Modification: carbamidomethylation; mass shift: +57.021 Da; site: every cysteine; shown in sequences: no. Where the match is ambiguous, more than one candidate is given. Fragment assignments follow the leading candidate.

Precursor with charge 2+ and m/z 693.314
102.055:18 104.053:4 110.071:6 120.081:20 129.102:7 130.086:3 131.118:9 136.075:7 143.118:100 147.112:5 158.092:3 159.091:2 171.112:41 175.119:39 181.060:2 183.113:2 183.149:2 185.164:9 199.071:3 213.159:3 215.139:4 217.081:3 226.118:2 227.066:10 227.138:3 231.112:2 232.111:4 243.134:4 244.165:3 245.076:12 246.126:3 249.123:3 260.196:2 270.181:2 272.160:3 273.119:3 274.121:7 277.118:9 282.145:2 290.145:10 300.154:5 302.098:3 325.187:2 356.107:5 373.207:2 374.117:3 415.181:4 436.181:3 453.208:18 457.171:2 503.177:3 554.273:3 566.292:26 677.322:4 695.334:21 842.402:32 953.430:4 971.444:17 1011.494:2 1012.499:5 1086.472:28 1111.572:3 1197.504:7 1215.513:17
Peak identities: 143.118 (a2+); 171.112 (b2+); 175.119 (y1+); 842.402 (y6+); 1086.472 (y8+); 566.292 (y4+); 695.334 (y5+); 120.081 (imm(F)); 102.055 (imm(E)); 453.208 (y3+); 971.444 (y7+); 1215.513 (y9+); 245.076 (int. ED); 290.145 (y2+); 227.066 (int. ED-H2O); 277.118 (int. EF); 136.075 (imm(Y)); 1197.504 (y9-H2O+); 300.154 (b3+); 356.107 (int. EDE-H2O); 677.322 (y5-H2O+); 953.430 (y7-H2O+); 415.181 (b4+); 243.134 (int. LE); 215.139 (int. LE-CO); 273.119 (y2-NH3+); 249.123 (int. EF-CO); 436.181 (y3-NH3+); 217.081 (int. ED-CO); 374.117 (int. EDE); 272.160 (a3+); 158.092 (y1-NH3+); 282.145 (b3-H2O+)
First choice: GLEDEFELYDR
Estimated probability: 0.99
Share of listed intensity explained: 81%; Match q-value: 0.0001; Protein match: Citrate synthase (Cthe_3027, A3DJU4); Residues: 358-368; Taxon: Acetivibrio thermocellus; Order taken from the database: G1-L2

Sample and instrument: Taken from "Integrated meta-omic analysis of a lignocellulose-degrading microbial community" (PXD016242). Sample details: organism: SEM1b microbial consortium (Ruminiclostridium thermocellum, Coprothermobacter proteolyticus, Methanothermobacter thermautotrophicus and others); material: cells from culture; medium: spruce cellulose medium; time: 18 h. Protease for the digest: trypsin. The instrument was Q Exactive, and the fragmentation method was HCD.